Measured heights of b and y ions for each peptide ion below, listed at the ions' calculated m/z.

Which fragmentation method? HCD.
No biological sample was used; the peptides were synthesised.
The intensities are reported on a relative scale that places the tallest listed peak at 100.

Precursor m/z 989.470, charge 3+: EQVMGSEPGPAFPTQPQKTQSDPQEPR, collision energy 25
<pre>
	175.119 <1> (y1)
	258.108 <19> (b2)
	272.172 <8> (y2)
	357.177 <19> (b3)
	401.214 <1> (y3)
	488.217 <4> (b4)
	545.239 <3> (b5)
	593.297 <1> (y10 2+)
	626.326 <32> (y5)
	632.271 <3> (b6)
	657.326 <1> (y11 2+)
	705.852 <13> (y12 2+)
	741.353 <1> (y6)
	761.313 <10> (b7)
	769.882 <1> (y13 2+)
	820.405 <1> (y14 2+)
	828.385 <2> (y7)
	858.366 <1> (b8)
	868.932 <25> (y15 2+)
	915.388 <1> (b9)
	942.466 <6> (y16 2+)
	956.443 <1> (y8)
	1026.511 <7> (y18 2+)
	1055.022 <5> (y19 2+)
	1057.491 <3> (y9)
	1070.012 <1> (b20 2+)
	1083.478 <1> (b11)
	1103.548 <100> (y20 2+)
	1168.069 <8> (y21 2+)
	1171.042 <1> (b22 2+)
	1185.586 <1> (y10)
	1211.585 <7> (y22 2+)
	1230.546 <2> (b12)
	1240.096 <22> (y23 2+)
	1305.616 <15> (y24 2+)
	1348.119 <1> (b25 2+)
	1355.151 <6> (y25 2+)
	1410.697 <4> (y12)
	1428.646 <1> (b14)
	1556.705 <1> (b15)
	1736.856 <2> (y15)
	1883.925 <1> (y16)
</pre>

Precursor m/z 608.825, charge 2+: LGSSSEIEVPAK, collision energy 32
<pre>
	147.113 <14> (y1)
	171.113 <22> (b2)
	218.150 <8> (y2)
	258.145 <9> (b3)
	315.203 <100> (y3)
	414.271 <16> (y4)
	523.772 <1> (y10 2+)
	543.314 <14> (y5)
	552.283 <1> (y11 2+)
	561.251 <3> (b6)
	656.398 <15> (y6)
	674.336 <1> (b7)
	785.440 <10> (y7)
	803.378 <2> (b8)
	872.472 <15> (y8)
	902.447 <2> (b9)
	959.504 <9> (y9)
	1046.536 <8> (y10)
	1103.558 <14> (y11)
</pre>

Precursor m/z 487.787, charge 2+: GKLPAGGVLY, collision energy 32
<pre>
	182.081 <100> (y1)
	186.124 <23> (b2)
	291.174 <2> (b7 2+)
	295.165 <37> (y2)
	299.208 <18> (b3)
	340.708 <3> (b8 2+)
	396.261 <1> (b4)
	397.250 <2> (b9 2+)
	467.298 <22> (b5)
	508.277 <1> (y5)
	524.319 <5> (b6)
	579.314 <1> (y6)
	581.341 <26> (b7)
	676.366 <8> (y7)
	680.409 <93> (b8)
	789.451 <4> (y8)
	793.493 <29> (b9)
</pre>

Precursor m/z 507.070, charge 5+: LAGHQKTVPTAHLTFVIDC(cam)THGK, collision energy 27
<pre>
	147.113 <3> (y1)
	185.128 <11> (b2)
	204.134 <6> (y2)
	301.639 <9> (y5 2+)
	318.185 <3> (b6 2+)
	341.193 <6> (y3)
	359.153 <7> (y6 2+)
	368.709 <5> (b7 2+)
	379.209 <3> (b4)
	414.563 <4> (b12 3+)
	415.695 <14> (y7 2+)
	418.243 <15> (b8 2+)
	442.241 <8> (y4)
	452.258 <2> (b13 3+)
	465.229 <6> (y8 2+)
	476.575 <4> (y12 3+)
	485.940 <8> (b14 3+)
	500.254 <3> (y13 3+)
	507.267 <100> (b5)
	534.963 <9> (b15 3+)
	538.763 <5> (y9 2+)
	552.812 <3> (b11 2+)
	566.287 <33> (y15 3+)
	567.986 <2> (b16 3+)
	589.287 <9> (y10 2+)
	602.271 <14> (y5)
	621.341 <14> (b12 2+)
	635.362 <3> (b6)
	645.829 <4> (y11 2+)
	677.883 <2> (b13 2+)
	714.359 <4> (y12 2+)
	717.298 <44> (y6)
	728.407 <5> (b14 2+)
	736.410 <7> (b7)
	800.401 <3> (y14 2+)
	801.941 <10> (b15 2+)
	830.383 <21> (y7)
	835.478 <3> (b8)
	848.927 <14> (y15 2+)
	851.475 <6> (b16 2+)
	929.451 <5> (y8)
	1076.519 <3> (y9)
	1177.567 <2> (y10)
</pre>

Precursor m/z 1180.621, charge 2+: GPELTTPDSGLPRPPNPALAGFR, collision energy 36
<pre>
	155.081 <7> (b2)
	175.119 <14> (y1)
	284.124 <20> (b3)
	322.187 <2> (y2)
	379.209 <4> (y3)
	397.208 <5> (b4)
	450.246 <4> (y4)
	498.256 <3> (b5)
	599.304 <3> (b6)
	646.865 <7> (y12 2+)
	703.407 <2> (y13 2+)
	731.420 <9> (y7)
	731.917 <5> (y14 2+)
	775.434 <100> (y15 2+)
	811.383 <1> (b8)
	832.947 <1> (y16 2+)
	845.463 <1> (y8)
	881.473 <11> (y17 2+)
	931.997 <3> (y18 2+)
	942.516 <2> (y9)
	982.521 <1> (y19 2+)
	1039.063 <11> (y20 2+)
	1039.568 <44> (y10)
	1068.521 <1> (b11)
	1103.584 <2> (y21 2+)
	1292.722 <2> (y12)
	1321.675 <5> (b13)
	1549.860 <1> (y15)
	1629.823 <1> (b16)
</pre>

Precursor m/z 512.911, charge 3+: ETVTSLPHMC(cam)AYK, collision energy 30
<pre>
	147.113 <13> (y1)
	231.098 <6> (b2)
	310.176 <3> (y2)
	381.213 <1> (y3)
	405.175 <20> (y6 2+)
	453.702 <100> (y7 2+)
	510.244 <17> (y8 2+)
	541.244 <7> (y4)
	553.760 <17> (y9 2+)
	604.284 <45> (y10 2+)
	653.818 <8> (y11 2+)
	672.284 <16> (y5)
	809.343 <14> (y6)
	906.396 <70> (y7)
	1019.480 <4> (y8)
	1106.512 <4> (y9)
</pre>

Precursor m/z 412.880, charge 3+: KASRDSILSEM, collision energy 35
<pre>
	150.058 <100> (y1)
	200.139 <1> (b2)
	279.653 <1> (b5 2+)
	323.169 <6> (b6 2+)
	379.711 <19> (b7 2+)
	436.253 <14> (b8 2+)
	443.272 <2> (b4)
	479.769 <8> (b9 2+)
	544.291 <2> (b10 2+)
	558.299 <2> (b5)
	645.331 <6> (b6)
	758.416 <16> (b7)
	871.500 <5> (b8)
	958.532 <3> (b9)
</pre>

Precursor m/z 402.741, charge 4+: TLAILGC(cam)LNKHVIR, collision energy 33
<pre>
	175.119 <71> (y1)
	215.139 <32> (b2)
	286.176 <8> (b3)
	288.203 <44> (y2)
	383.738 <5> (y6 2+)
	387.271 <21> (y3)
	403.901 <6> (y10 3+)
	440.280 <11> (y7 2+)
	520.295 <22> (y8 2+)
	524.330 <55> (y4)
	548.806 <80> (y9 2+)
	605.348 <100> (y10 2+)
	652.425 <22> (y5)
	661.890 <12> (y11 2+)
	766.468 <39> (y6)
	879.552 <19> (y7)
	1039.583 <6> (y8)
	1096.604 <7> (y9)
</pre>

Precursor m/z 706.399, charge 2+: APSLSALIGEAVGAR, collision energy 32
<pre>
	169.097 <17> (b2)
	175.119 <19> (y1)
	256.129 <30> (b3)
	369.213 <14> (b4)
	456.245 <10> (b5)
	473.283 <22> (y5)
	527.282 <10> (b6)
	622.354 <9> (y13 2+)
	640.366 <12> (b7)
	659.347 <100> (y7)
	772.431 <65> (y8)
	885.515 <47> (y9)
	956.552 <49> (y10)
	1043.584 <74> (y11)
	1156.668 <16> (y12)
	1243.700 <42> (y13)
</pre>

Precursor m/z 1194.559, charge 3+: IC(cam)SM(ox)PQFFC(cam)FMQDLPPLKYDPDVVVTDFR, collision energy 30
<pre>
	175.119 <10> (y1)
	274.122 <29> (b2)
	322.187 <59> (y2)
	361.154 <29> (b3)
	437.214 <6> (y3)
	508.189 <35> (b4)
	538.262 <10> (y4)
	832.438 <9> (y14 2+)
	835.467 <13> (y7)
	880.965 <100> (y15 2+)
	937.507 <24> (y16 2+)
	1047.547 <75> (y9)
	1162.574 <23> (y10)
	1198.104 <10> (y20 2+)
	1278.119 <16> (y21 2+)
	1325.637 <17> (y11)
	1351.653 <16> (y22 2+)
	1425.188 <17> (y23 2+)
	1453.732 <17> (y12)
	1537.743 <42> (y25 2+)
	1760.922 <17> (y15)
</pre>

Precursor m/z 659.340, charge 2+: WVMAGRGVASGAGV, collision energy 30
<pre>
	118.086 <8> (y1)
	175.108 <27> (y2)
	246.145 <7> (y3)
	286.155 <46> (b2)
	303.166 <4> (y4)
	390.198 <7> (y5)
	417.195 <7> (b3)
	461.235 <6> (y6)
	536.771 <2> (b11 2+)
	572.290 <4> (b12 2+)
	600.801 <2> (b13 2+)
	701.355 <2> (b6)
	830.448 <19> (y10)
	857.445 <10> (b8)
	901.485 <25> (y11)
	928.482 <15> (b9)
	1015.514 <11> (b10)
	1032.526 <100> (y12)
	1072.536 <11> (b11)
	1131.594 <12> (y13)
	1143.573 <14> (b12)
	1200.594 <6> (b13)
</pre>

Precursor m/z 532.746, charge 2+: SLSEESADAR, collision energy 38
<pre>
	175.119 <70> (y1)
	201.123 <48> (b2)
	246.156 <81> (y2)
	288.155 <9> (b3)
	432.220 <10> (y4)
	519.252 <31> (y5)
	648.295 <49> (y6)
	777.337 <29> (y7)
	864.369 <100> (y8)
</pre>

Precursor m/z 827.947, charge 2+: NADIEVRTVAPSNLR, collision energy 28
<pre>
	175.119 <11> (y1)
	186.087 <6> (b2)
	288.203 <1> (y2)
	301.114 <5> (b3)
	402.246 <1> (y3)
	414.198 <2> (b4)
	507.296 <2> (y9 2+)
	543.241 <3> (b5)
	556.830 <38> (y10 2+)
	586.331 <8> (y5)
	621.352 <3> (y11 2+)
	642.309 <1> (b6)
	657.368 <7> (y6)
	677.894 <100> (y12 2+)
	735.407 <8> (y13 2+)
	740.891 <1> (b14 2+)
	756.436 <3> (y7)
	770.926 <2> (y14 2+)
	798.410 <4> (b7)
	857.484 <8> (y8)
	899.458 <1> (b8)
	998.527 <3> (b9)
	1069.564 <8> (b10)
	1253.648 <1> (b12)
	1367.691 <2> (b13)
	1480.775 <3> (b14)
</pre>